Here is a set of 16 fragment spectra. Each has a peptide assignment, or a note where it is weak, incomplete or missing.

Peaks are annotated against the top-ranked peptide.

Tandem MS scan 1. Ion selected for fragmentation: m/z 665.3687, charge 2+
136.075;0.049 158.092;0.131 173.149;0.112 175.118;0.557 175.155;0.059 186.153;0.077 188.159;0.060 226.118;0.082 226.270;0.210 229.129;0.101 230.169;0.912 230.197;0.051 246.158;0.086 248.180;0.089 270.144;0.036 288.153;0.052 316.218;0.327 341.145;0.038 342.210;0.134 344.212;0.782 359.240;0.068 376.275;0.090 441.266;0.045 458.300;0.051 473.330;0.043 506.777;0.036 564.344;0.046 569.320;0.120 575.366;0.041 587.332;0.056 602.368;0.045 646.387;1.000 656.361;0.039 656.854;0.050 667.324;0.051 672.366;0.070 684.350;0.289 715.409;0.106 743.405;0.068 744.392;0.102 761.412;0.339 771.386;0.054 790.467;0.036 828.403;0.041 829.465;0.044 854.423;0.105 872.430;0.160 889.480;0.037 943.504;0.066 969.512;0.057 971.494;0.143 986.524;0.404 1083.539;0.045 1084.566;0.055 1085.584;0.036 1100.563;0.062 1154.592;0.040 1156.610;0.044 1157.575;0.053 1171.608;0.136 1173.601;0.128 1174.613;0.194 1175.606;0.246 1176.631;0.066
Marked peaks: 158.092 is y1-NH3, 175.118 is y1, 226.118 is internal-PQ, 229.129 is y2-NH3, 230.169 is tag ion, 246.158 is y2, 270.144 is internal-STV-H2O, 288.153 is internal-STV, 316.218 is a1, 341.145 is internal-PQN[Deamidated], 342.210 is y3-NH3, 344.212 is b1, 359.240 is y3, 441.266 is b2, 569.320 is b3, 646.387 is y6, 656.361 is p-H2O²⁺, 656.854 is p-NH3²⁺, 667.324 is b4-NH3, 684.350 is b4, 743.405 is y7-H2O, 744.392 is y7-NH3, 761.412 is y7, 771.386 is b5, 854.423 is b6-H2O, 872.430 is b6, 889.480 is y8, 943.504 is a7, 971.494 is b7, 986.524 is y9
Match: [TMT6plex]-NPQN[Deamidated]STVLAR [0.99]

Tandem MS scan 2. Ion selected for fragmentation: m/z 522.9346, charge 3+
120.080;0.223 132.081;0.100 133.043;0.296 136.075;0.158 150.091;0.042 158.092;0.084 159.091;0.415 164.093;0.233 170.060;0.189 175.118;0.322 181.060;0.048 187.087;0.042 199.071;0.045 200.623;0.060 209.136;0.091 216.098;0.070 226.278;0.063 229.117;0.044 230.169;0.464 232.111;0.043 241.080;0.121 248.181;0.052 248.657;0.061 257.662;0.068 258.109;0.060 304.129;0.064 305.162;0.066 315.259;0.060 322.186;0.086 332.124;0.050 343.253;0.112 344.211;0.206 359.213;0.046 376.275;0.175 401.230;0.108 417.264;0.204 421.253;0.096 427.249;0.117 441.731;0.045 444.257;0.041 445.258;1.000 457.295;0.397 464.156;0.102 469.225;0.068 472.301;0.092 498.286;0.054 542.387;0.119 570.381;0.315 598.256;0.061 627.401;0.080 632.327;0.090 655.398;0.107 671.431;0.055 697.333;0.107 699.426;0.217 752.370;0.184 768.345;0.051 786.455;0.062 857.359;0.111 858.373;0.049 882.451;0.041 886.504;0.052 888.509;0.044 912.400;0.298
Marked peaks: 120.080 is immonium F, 133.043 is immonium C(cam), 158.092 is y1-NH3, 175.118 is y1, 230.169 is tag ion, 305.162 is y2-NH3, 322.186 is y2, 332.124 is internal-DS[Dehydrated]F, 344.211 is b1, 417.264 is a2, 421.253 is y3, 427.249 is b2-H2O, 445.258 is b2, 627.401 is a4, 655.398 is b4, 752.370 is y6, 912.400 is y7
Match: [TMT6plex]-NTPLC[Carbamidomethyl]DS[Dehydrated]FVFR [0.60]; else [TMT6plex]-NTPLC[Carbamidomethyl]D[Dehydrated]SFVFR [0.30]

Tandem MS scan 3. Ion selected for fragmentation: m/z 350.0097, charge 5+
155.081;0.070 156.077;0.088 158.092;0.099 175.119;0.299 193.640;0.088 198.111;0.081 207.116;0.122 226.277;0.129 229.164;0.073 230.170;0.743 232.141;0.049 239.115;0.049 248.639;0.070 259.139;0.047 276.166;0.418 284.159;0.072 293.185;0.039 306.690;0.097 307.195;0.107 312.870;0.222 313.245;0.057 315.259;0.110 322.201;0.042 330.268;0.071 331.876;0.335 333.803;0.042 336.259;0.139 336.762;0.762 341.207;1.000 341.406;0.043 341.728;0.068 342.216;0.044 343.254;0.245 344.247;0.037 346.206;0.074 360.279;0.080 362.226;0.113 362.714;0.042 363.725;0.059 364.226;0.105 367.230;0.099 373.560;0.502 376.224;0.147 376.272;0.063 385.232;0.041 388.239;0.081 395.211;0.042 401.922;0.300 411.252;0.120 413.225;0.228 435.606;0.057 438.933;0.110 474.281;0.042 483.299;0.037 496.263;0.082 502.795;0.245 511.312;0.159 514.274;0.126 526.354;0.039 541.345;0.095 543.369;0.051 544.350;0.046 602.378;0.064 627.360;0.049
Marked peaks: 155.081 is internal-GP, 158.092 is y1-NH3, 175.119 is y1, 193.640 is b1²⁺, 198.111 is y3-H2O²⁺, 207.116 is y3²⁺, 230.170 is tag ion, 239.115 is internal-TH, 248.639 is y4-H2O²⁺, 259.139 is y2-NH3, 276.166 is y2, 306.690 is b3²⁺, 322.201 is b6³⁺, 341.207 is b7³⁺, 346.206 is p-H2O⁵⁺, 362.714 is y6²⁺, 373.560 is b8³⁺, 376.224 is b4-NH3²⁺, 395.211 is y3-H2O, 411.252 is b9³⁺, 413.225 is y3, 474.281 is b6-NH3²⁺, 496.263 is y4-H2O, 502.795 is b7-NH3²⁺, 511.312 is b7²⁺, 514.274 is y4, 627.360 is y5
Match: [TMT6plex]-RPERPVGPLTHTR at M+1 [0.99]

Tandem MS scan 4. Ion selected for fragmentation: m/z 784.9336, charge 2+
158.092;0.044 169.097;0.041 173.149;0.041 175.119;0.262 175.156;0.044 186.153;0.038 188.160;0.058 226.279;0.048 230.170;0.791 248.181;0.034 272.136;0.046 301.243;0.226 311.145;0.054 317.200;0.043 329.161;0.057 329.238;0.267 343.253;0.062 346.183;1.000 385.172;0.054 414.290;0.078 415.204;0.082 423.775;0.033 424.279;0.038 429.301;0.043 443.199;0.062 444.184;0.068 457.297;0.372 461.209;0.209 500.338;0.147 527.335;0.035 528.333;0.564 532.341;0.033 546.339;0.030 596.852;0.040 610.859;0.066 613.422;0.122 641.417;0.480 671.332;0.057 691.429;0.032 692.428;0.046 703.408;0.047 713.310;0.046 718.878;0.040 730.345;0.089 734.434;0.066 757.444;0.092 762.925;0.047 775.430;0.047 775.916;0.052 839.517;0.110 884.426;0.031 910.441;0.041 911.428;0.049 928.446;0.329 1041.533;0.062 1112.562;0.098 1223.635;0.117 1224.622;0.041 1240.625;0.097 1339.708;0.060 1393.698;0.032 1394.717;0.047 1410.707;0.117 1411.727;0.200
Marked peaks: 158.092 is y1-NH3, 169.097 is internal-PA, 175.119 is y1, 230.170 is tag ion, 272.136 is y2-NH3, 301.243 is a1, 329.238 is b1, 346.183 is y3, 385.172 is internal-PATN[Deamidated], 429.301 is a2, 443.199 is y4-H2O, 444.184 is y4-NH3, 457.297 is b2, 461.209 is y4, 500.338 is a3, 528.333 is b3, 613.422 is a4, 641.417 is b4, 730.345 is y7, 839.517 is b6, 910.441 is y9-H2O, 911.428 is y9-NH3, 928.446 is y9, 1041.533 is y10, 1112.562 is y11, 1240.625 is y12
Match: [TMT6plex]-VQALPTPATN[Deamidated]GNR [0.99]

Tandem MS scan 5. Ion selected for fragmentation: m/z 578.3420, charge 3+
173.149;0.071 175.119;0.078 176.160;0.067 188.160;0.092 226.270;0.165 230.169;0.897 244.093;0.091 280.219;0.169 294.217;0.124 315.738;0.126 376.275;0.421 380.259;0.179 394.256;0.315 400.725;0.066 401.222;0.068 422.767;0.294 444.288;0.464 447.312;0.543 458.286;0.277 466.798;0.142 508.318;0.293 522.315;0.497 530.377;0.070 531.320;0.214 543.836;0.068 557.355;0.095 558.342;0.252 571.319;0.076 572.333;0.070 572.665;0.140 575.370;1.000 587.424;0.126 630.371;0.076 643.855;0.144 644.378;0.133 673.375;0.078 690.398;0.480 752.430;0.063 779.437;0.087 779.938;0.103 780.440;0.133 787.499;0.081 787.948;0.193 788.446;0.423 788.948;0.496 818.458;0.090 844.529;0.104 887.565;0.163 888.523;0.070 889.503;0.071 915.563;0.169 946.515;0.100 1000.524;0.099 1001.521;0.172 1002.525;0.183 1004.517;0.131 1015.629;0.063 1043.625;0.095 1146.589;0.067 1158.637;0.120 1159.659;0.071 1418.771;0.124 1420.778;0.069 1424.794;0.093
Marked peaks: 230.169 is tag ion, 244.093 is internal-QN[Deamidated], 294.217 is b1²⁺, 376.275 is y1, 394.256 is b3²⁺, 401.222 is y5-NH3²⁺, 422.767 is b4²⁺, 447.312 is y2, 458.286 is b5²⁺, 522.315 is b6²⁺, 557.355 is y3-H2O, 558.342 is y3-NH3, 571.319 is b7-NH3²⁺, 572.333 is p-H2O³⁺, 572.665 is p-NH3³⁺, 575.370 is y3, 587.424 is b1, 643.855 is b8²⁺, 673.375 is y4-NH3, 690.398 is y4, 787.499 is b3, 818.458 is y5, 844.529 is b4, 887.565 is a5, 889.503 is y6, 915.563 is b5, 946.515 is y7, 1015.629 is a6, 1043.625 is b6, 1146.589 is y9, 1158.637 is b7
Match: [TMT6plex]-K[TMT6plex]AEGAQN[Deamidated]QAK[TMT6plex] [0.99]

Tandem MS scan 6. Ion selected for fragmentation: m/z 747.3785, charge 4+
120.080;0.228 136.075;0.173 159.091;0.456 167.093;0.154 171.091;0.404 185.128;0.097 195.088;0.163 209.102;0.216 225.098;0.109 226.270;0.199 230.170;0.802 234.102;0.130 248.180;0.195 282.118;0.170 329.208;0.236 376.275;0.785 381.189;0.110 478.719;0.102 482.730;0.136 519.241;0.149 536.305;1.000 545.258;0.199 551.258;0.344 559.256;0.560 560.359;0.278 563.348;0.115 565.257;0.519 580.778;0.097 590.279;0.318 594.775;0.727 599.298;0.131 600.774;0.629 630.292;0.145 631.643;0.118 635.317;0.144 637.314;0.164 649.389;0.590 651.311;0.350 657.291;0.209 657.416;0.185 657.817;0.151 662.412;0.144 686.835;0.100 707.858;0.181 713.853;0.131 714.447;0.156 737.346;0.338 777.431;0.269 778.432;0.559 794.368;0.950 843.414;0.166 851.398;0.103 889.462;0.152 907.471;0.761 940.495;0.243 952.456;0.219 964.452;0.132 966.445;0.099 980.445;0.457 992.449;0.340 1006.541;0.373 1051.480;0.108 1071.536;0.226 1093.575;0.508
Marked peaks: 120.080 is immonium F, 159.091 is immonium W, 230.170 is tag ion, 282.118 is internal-GHS, 381.189 is internal-GHSV, 519.241 is b2, 559.256 is b7²⁺, 590.279 is b3, 594.775 is b8²⁺, 637.314 is b15³⁺, 651.311 is b9²⁺, 707.858 is b10²⁺, 737.346 is b4, 794.368 is b5, 843.414 is b13²⁺, 952.456 is a6, 980.445 is b6
Match: [TMT6plex]-C[Carbamidomethyl]EAFGWHAIIVDGHSVEELC[Carbamidomethyl]K[TMT6plex]A [0.99]

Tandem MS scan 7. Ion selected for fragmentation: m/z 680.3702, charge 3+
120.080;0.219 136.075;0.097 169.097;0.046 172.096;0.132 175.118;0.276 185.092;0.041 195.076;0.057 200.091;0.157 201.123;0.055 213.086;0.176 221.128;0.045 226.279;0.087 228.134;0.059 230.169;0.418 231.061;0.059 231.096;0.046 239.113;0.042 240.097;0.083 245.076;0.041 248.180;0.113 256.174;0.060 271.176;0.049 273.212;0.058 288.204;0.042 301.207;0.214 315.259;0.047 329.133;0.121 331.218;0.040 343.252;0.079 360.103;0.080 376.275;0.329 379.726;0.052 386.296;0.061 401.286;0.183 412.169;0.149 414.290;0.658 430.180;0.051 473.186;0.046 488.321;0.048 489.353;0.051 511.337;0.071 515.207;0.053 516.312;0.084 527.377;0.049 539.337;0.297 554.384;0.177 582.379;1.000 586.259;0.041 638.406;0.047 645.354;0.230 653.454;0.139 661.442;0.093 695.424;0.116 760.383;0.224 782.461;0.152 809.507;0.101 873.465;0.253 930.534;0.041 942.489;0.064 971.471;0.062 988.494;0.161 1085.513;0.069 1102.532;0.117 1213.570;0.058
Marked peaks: 169.097 is internal-PA, 175.118 is y1, 228.134 is internal-VQ, 230.169 is tag ion, 245.076 is internal-DE, 271.176 is y2-NH3, 273.212 is a1, 288.204 is y2, 301.207 is b1, 360.103 is internal-DED, 386.296 is a2, 401.286 is y3, 414.290 is b2, 473.186 is internal-N[Deamidated]LDE, 516.312 is y4, 554.384 is a4, 582.379 is b4, 645.354 is y5, 760.383 is y6, 809.507 is b6, 873.465 is y7, 971.471 is y8-NH3, 988.494 is y8, 1085.513 is y9-NH3, 1102.532 is y9, 1213.570 is y10-NH3
Match: [TMT6plex]-ALPAVQQNN[Deamidated]LDEDLIR [0.98]

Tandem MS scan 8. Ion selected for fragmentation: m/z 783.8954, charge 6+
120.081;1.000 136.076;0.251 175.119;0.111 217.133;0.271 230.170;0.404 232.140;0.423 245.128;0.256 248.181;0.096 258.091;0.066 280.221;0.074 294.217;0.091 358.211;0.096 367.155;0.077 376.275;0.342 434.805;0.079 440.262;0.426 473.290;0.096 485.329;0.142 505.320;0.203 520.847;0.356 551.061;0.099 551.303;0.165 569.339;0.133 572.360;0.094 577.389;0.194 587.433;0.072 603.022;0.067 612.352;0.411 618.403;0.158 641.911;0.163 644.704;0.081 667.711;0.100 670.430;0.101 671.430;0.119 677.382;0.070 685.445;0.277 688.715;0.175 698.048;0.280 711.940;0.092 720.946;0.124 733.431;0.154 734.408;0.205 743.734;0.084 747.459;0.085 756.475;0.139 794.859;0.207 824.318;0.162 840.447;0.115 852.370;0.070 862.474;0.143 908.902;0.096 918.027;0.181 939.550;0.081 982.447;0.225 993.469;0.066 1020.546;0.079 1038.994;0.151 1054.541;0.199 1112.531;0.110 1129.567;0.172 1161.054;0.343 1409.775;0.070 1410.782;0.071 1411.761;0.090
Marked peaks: 120.081 is immonium F, 136.076 is immonium Y, 175.119 is y1, 217.133 is internal-FP-CO, 230.170 is tag ion, 232.140 is y2, 245.128 is internal-FP, 258.091 is internal-PC[Carbamidomethyl], 294.217 is b1²⁺, 358.211 is internal-PFL, 434.805 is b4²⁺, 473.290 is internal-DK[TMT6plex], 485.329 is b5²⁺, 520.847 is b6²⁺, 569.339 is b13³⁺, 577.389 is b7²⁺, 587.433 is b1, 612.352 is b14³⁺, 641.911 is b8²⁺, 644.704 is b15³⁺, 698.048 is b16³⁺, 711.940 is b10-H2O²⁺, 720.946 is b10²⁺, 743.734 is b17³⁺, 747.459 is b11-H2O²⁺, 794.859 is y11²⁺, 824.318 is y7, 852.370 is y12²⁺, 918.027 is b14²⁺, 982.447 is y14²⁺, 1038.994 is y15²⁺, 1112.531 is y16²⁺, 1161.054 is y17²⁺
Match: [TMT6plex]-K[TMT6plex]PALTAIEGTAHGEPC[Carbamidomethyl]HFPFLFLDK[TMT6plex]EYDEC[Carbamidomethyl]TSDGR at M+2 [0.99]

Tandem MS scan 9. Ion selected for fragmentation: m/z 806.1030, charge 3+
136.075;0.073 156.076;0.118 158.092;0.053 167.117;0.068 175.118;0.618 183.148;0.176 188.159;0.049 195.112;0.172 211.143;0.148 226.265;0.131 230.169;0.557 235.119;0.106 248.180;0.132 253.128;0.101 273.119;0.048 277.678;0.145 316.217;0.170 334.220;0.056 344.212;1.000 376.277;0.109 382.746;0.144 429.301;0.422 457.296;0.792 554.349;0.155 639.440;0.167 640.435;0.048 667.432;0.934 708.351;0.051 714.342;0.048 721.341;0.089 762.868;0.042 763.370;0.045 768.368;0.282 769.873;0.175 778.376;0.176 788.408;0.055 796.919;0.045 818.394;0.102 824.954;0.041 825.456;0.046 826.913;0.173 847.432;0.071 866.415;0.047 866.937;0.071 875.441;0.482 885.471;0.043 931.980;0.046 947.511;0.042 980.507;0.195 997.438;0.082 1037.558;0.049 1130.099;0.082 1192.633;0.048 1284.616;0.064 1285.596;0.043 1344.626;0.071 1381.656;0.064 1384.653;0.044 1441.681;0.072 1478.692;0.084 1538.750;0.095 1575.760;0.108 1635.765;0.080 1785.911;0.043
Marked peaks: 136.075 is immonium Y, 158.092 is y1-NH3, 167.117 is internal-PP-CO, 175.118 is y1, 183.148 is internal-LP-CO, 195.112 is internal-PP, 211.143 is internal-LP, 230.169 is tag ion, 273.119 is y2-NH3, 316.217 is a1, 344.212 is b1, 429.301 is a2, 457.296 is b2, 554.349 is b3, 639.440 is a4, 667.432 is b4, 721.341 is y13-NH3²⁺, 768.368 is y6, 769.873 is y14-NH3²⁺, 818.394 is y15-NH3²⁺, 826.913 is y15²⁺, 875.441 is y16²⁺, 931.980 is y17²⁺, 980.507 is y18²⁺, 997.438 is y9, 1344.626 is y12-NH3, 1441.681 is y13-NH3, 1538.750 is y14-NH3
Match: [TMT6plex]-NLPLPPPPPPR[Methyl]GGDLMAYDR [0.35]

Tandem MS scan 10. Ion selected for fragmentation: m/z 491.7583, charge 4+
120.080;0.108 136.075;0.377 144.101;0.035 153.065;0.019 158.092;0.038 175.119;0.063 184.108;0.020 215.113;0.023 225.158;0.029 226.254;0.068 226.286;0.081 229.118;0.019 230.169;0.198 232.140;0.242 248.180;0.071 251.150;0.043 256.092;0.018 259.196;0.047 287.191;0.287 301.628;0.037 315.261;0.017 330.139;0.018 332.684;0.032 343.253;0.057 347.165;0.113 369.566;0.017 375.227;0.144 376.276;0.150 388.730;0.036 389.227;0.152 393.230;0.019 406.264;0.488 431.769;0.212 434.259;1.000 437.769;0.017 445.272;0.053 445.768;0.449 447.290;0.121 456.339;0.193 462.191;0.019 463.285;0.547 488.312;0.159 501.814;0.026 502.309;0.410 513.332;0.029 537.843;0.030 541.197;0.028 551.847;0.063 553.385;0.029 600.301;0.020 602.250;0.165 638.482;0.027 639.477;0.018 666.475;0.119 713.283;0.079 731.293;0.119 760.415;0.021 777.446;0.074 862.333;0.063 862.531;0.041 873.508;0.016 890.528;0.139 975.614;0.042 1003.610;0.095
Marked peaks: 136.075 is immonium Y, 158.092 is y1-NH3, 175.119 is y1, 215.113 is y2-NH3, 230.169 is tag ion, 232.140 is y2, 251.150 is b2²⁺, 256.092 is internal-GT[Dehydrated]D, 301.628 is y6²⁺, 330.139 is y3-NH3, 332.684 is b3²⁺, 347.165 is y3, 389.227 is b4²⁺, 445.768 is b5²⁺, 462.191 is y4, 502.309 is b6²⁺, 551.847 is b7²⁺, 602.250 is y6, 713.283 is y7-H2O, 731.293 is y7, 760.415 is b4-NH3, 777.446 is b4, 862.333 is y8, 862.531 is a5, 873.508 is b5-NH3, 890.528 is b5, 975.614 is a6, 1003.610 is b6
Match: [TMT6plex]-RDYLLLVMEGT[Dehydrated]DDGR [0.85]

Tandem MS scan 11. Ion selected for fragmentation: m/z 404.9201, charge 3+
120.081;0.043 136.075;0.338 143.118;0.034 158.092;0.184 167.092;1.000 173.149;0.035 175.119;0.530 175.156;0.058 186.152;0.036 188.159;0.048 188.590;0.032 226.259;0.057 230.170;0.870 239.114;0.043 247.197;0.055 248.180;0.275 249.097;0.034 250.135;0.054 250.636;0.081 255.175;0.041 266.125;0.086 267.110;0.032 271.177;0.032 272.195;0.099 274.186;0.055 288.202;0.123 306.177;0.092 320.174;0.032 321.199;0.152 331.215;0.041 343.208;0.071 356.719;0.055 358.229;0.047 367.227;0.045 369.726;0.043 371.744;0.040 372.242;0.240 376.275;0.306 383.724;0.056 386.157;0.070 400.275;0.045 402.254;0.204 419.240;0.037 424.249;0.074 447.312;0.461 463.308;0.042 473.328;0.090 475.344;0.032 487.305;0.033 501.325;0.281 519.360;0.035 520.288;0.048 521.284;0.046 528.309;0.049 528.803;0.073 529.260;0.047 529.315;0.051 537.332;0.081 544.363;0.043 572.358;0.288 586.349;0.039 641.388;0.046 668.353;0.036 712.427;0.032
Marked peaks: 230.170 is tag ion, 321.199 is y3²⁺, 331.215 is b1, 356.719 is y4²⁺, 376.275 is y1, 383.724 is b5²⁺, 402.254 is b2, 419.240 is b6²⁺, 447.312 is y2, 473.328 is a3, 501.325 is b3, 544.363 is a4, 572.358 is b4, 641.388 is y3, 712.427 is y4
Match: [TMT6plex]-TAVAH[Carbamidomethyl]AK[TMT6plex] [0.90]

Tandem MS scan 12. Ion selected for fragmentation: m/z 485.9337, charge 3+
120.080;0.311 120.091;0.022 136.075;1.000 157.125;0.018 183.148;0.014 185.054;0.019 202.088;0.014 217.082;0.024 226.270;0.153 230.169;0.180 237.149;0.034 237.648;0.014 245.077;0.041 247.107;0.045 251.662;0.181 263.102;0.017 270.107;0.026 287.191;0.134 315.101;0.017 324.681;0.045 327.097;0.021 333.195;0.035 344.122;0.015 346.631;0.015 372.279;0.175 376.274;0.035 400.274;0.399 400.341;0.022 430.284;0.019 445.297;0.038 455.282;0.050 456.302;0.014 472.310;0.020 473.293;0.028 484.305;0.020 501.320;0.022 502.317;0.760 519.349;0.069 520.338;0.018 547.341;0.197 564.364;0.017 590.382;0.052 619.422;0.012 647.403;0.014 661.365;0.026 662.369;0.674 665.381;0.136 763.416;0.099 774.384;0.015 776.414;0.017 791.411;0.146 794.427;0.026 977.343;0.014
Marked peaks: 120.080 is immonium F, 136.075 is immonium Y, 217.082 is internal-DE-CO, 230.169 is tag ion, 245.077 is internal-DE, 251.662 is y3²⁺, 263.102 is internal-FD, 287.191 is b1, 324.681 is y4-NH3²⁺, 333.195 is y4²⁺, 372.279 is a2, 376.274 is y1, 400.274 is b2, 445.297 is y2, 484.305 is y3-H2O, 502.317 is y3, 519.349 is a3, 547.341 is b3, 662.369 is b4, 665.381 is y4, 763.416 is a5, 776.414 is y5-H2O, 791.411 is b5, 794.427 is y5
Match: [TMT6plex]-GLFDEYGS[Dehydrated]K[TMT6plex] [0.90]

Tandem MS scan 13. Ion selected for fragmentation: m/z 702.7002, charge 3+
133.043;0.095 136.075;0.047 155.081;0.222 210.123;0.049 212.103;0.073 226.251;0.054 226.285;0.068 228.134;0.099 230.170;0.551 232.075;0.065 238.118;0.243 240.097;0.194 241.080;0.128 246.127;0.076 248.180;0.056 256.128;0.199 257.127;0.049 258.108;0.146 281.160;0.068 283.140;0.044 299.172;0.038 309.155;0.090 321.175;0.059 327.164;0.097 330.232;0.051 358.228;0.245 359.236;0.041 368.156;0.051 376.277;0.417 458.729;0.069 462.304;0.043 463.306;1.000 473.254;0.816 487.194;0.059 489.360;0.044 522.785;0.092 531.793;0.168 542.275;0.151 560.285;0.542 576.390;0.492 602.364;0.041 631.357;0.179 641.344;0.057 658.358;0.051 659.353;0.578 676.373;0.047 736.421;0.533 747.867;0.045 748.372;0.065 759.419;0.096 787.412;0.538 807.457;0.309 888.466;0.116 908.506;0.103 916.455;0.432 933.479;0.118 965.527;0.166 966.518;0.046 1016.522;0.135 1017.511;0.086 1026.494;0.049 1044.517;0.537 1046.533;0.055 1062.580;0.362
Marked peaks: 133.043 is immonium C(cam), 155.081 is internal-PG, 228.134 is internal-VQ, 230.170 is tag ion, 232.075 is internal-AC[Carbamidomethyl], 238.118 is internal-PGT-H2O, 240.097 is internal-QE-H2O, 256.128 is internal-PGT, 258.108 is internal-QE, 283.140 is internal-QPG, 327.164 is internal-PGTA, 330.232 is a1, 358.228 is b1, 376.277 is y1, 463.306 is y2, 473.254 is b2, 487.194 is internal-PGTAC[Carbamidomethyl], 522.785 is y8-H2O²⁺, 531.793 is y8²⁺, 542.275 is b3-H2O, 560.285 is b3, 576.390 is y3, 631.357 is a4, 641.344 is b4-H2O, 659.353 is b4, 736.421 is y4, 759.419 is a5, 787.412 is b5, 807.457 is y5, 888.466 is a6, 908.506 is y6, 916.455 is b6, 965.527 is y7, 1016.522 is a7, 1026.494 is b7-H2O, 1044.517 is b7, 1062.580 is y8
Match: [TMT6plex]-QN[Deamidated]SVQEQPGTAC[Carbamidomethyl]LSK[TMT6plex] [0.99]

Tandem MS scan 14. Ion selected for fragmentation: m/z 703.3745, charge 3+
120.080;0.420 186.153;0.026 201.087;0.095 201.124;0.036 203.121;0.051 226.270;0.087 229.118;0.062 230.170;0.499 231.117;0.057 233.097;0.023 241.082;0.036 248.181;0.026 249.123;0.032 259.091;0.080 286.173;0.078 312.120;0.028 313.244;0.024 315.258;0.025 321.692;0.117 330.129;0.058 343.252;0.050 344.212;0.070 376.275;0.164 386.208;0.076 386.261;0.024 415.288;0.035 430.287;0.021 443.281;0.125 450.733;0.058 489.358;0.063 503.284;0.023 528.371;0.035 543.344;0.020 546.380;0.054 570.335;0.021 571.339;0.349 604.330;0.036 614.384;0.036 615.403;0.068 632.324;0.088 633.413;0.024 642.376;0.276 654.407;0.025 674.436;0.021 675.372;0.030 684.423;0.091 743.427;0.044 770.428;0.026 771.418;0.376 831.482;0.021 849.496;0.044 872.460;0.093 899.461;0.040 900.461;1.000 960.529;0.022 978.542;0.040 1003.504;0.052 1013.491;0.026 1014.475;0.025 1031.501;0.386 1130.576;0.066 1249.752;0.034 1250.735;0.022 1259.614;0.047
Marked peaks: 120.080 is immonium F, 201.087 is internal-AE, 201.124 is internal-VE-CO, 203.121 is internal-MV-CO, 229.118 is internal-VE, 230.170 is tag ion, 231.117 is internal-MV, 241.082 is internal-EE-H2O, 259.091 is internal-EE, 312.120 is internal-AEE-H2O, 330.129 is internal-AEE, 344.212 is b1, 376.275 is y1, 415.288 is a2, 443.281 is b2, 489.358 is y2, 528.371 is y3-H2O, 543.344 is a3, 546.380 is y3, 571.339 is b3, 614.384 is a4, 615.403 is y4-H2O, 633.413 is y4, 642.376 is b4, 684.423 is y5-H2O, 743.427 is a5, 771.418 is b5, 849.496 is y6, 872.460 is a6, 900.461 is b6, 960.529 is y7-H2O, 978.542 is y7, 1003.504 is a7, 1013.491 is b7-H2O, 1014.475 is b7-NH3, 1031.501 is b7, 1130.576 is b8, 1259.614 is b9
Match: [TMT6plex]-NVQAEEMVEFS[Dehydrated]SGLK[TMT6plex] [0.65]; else [TMT6plex]-NVQAEEMVEFSS[Dehydrated]GLK[TMT6plex] [0.20]

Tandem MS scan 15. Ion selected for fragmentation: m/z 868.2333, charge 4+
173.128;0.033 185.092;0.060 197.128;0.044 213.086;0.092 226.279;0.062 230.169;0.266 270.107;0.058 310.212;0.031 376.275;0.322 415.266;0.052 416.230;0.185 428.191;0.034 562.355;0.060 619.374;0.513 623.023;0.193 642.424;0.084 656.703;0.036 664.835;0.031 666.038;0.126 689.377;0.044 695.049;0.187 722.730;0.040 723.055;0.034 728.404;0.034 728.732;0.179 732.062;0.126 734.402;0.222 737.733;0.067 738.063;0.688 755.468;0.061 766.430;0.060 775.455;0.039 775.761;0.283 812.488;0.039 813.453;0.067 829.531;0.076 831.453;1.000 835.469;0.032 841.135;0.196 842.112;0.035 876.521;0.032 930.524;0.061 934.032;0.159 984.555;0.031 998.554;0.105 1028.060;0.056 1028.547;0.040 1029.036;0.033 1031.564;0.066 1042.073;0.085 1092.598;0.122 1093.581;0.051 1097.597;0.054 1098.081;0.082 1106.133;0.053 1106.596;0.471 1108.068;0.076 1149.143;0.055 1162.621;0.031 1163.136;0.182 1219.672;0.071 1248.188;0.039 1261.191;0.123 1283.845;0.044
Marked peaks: 185.092 is internal-PD-CO, 197.128 is internal-VP, 213.086 is internal-PD, 230.169 is tag ion, 270.107 is internal-PDG, 376.275 is y1, 415.266 is b3²⁺, 416.230 is y5²⁺, 562.355 is y2, 619.374 is y3, 623.023 is b10³⁺, 642.424 is b5²⁺, 666.038 is b11³⁺, 695.049 is b12³⁺, 728.404 is y11-H2O²⁺, 734.402 is y4, 738.063 is b13³⁺, 755.468 is b7²⁺, 775.761 is b14³⁺, 812.488 is b8²⁺, 813.453 is b15³⁺, 829.531 is b3, 831.453 is y5, 876.521 is b9²⁺, 930.524 is y6, 934.032 is b10²⁺, 998.554 is b11²⁺, 1031.564 is y7, 1042.073 is b12²⁺, 1097.597 is b13-H2O²⁺, 1098.081 is b13-NH3²⁺, 1106.596 is b13²⁺, 1163.136 is b14²⁺, 1219.672 is b15²⁺, 1261.191 is b16-H2O²⁺, 1283.845 is b5
Match: [TMT6plex]-NQK[TMT6plex]PK[TMT6plex]PENQDESELLTVPDGWK[TMT6plex] at M+1 [0.99]

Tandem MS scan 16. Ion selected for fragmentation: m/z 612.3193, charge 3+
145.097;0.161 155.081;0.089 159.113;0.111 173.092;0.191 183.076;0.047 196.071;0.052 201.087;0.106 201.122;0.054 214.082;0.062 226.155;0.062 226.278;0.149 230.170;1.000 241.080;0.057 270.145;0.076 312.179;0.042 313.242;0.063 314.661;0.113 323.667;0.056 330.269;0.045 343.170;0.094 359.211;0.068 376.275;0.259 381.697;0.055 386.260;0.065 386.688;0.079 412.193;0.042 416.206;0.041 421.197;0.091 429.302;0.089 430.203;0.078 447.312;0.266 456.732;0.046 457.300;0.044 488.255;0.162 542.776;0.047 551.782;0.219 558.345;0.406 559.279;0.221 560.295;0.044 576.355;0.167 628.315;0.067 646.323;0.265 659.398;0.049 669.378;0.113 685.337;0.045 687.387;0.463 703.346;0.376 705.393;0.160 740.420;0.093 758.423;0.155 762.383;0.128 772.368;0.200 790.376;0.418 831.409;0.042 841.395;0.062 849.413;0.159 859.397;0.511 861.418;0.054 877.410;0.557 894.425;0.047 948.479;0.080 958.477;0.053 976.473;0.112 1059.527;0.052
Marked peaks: no assignments
Match: unknown

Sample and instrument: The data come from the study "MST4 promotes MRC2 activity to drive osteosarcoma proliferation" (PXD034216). The sample was taken from Homo sapiens. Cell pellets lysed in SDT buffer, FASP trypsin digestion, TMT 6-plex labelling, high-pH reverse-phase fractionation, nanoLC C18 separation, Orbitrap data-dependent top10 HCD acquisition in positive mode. The sample: strain: SaOS-2; material: osteosarcoma cells; tmt mix: MST4 overexpression and empty vector control, three replicates each. Protease for the digest: trypsin. The spectra come from Orbitrap Fusion, and fragmentation was by HCD.